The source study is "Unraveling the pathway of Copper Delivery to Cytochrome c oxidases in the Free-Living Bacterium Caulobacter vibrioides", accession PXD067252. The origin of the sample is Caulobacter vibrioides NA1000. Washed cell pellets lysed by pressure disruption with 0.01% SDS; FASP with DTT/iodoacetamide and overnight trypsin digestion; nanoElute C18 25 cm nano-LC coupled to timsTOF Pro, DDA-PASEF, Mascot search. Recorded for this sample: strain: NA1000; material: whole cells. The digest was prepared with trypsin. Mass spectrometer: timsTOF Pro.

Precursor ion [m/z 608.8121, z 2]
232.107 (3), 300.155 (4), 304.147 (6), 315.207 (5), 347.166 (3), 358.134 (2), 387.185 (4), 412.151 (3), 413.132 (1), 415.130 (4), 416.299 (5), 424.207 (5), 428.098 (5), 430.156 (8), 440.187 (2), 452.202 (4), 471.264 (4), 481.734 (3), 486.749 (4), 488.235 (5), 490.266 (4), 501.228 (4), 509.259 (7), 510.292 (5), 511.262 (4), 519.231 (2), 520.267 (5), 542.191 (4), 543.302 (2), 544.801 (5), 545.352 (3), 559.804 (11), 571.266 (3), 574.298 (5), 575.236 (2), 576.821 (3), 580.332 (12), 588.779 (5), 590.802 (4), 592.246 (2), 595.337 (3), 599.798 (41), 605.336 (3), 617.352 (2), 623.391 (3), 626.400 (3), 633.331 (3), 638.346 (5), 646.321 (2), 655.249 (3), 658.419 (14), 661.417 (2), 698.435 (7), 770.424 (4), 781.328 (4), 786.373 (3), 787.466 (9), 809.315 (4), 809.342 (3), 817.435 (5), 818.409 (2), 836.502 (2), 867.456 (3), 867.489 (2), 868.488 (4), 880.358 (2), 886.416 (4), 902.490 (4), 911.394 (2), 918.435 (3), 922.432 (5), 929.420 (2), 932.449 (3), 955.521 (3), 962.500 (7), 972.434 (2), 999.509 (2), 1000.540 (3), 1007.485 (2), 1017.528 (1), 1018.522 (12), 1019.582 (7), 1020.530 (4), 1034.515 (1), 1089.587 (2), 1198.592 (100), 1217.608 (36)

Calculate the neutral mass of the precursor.
1215.610 Da, i.e. (m/z − 1.00728) × 2.

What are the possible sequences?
{"QADDELEKIR": "99%"}

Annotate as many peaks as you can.
416.299 = y3, 658.419 = y5, 787.466 = y6, 902.490 = y7, 1017.528 = y8, 509.259 = y8 2+, 430.156 = b4, 929.420 = b8, 999.509 = y8-H2O, 412.151 = b4-H2O, 413.132 = b4-NH3, 655.249 = b6-NH3, 911.394 = b8-H2O, 599.798 = prec-H2O 2+

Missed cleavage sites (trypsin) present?
Yes, 1: after K8.

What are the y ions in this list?
y3, y5, y6, y7 and y8.